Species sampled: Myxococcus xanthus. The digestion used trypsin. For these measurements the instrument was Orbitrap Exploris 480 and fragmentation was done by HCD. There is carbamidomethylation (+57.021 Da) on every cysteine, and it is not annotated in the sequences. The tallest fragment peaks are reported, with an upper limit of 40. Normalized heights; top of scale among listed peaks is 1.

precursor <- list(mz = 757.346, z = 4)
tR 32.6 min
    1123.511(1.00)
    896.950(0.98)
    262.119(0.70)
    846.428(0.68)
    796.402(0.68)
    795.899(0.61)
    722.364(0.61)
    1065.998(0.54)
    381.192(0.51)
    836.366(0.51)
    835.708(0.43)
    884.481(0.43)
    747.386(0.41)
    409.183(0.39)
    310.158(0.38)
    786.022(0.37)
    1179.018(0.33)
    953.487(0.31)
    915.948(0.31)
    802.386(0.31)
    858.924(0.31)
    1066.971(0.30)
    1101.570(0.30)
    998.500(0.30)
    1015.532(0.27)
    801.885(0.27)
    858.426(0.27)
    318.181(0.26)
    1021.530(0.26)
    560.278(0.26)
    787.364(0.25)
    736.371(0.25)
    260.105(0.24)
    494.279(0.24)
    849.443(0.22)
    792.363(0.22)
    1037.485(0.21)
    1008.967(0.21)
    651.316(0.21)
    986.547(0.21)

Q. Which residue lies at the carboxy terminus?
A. R (arginine).

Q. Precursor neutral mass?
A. First m/z − 1.00728, then × 4: 3025.355 Da.

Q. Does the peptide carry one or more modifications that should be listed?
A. No reportable modification.

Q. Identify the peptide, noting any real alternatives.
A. GFGFIMQDGGGEDLFCHHTAIQTQGFR - almost certain

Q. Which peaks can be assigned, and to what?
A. b(3) 262.119 | GFI internal 318.181 | a(4) 381.192 | b(4) 409.183 | y(6) 736.371 | y(13)^2 801.885 | y(13)^2+i 802.386 | y(22)^3 835.708 | y(7) 849.443 | y(14)^2 858.426 | y(14)^2+i 858.924 | y(15)^2 915.948 | y(17)^2 1008.967 | y(9) 1021.530 | y(18)^2 1037.485 | y(19)^2 1065.998 | y(20)^2 1123.511 | y(21)-NH3^2 1179.018

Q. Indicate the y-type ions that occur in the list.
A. y6, y7, y9, y13, y14, y15, y17, y18, y19, y20 and y22.

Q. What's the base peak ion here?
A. Peak at m/z 1123.511, assigned y(20)^2: the last 20 residues (DGGGEDLFCHHTAIQTQGFR), charge 2+.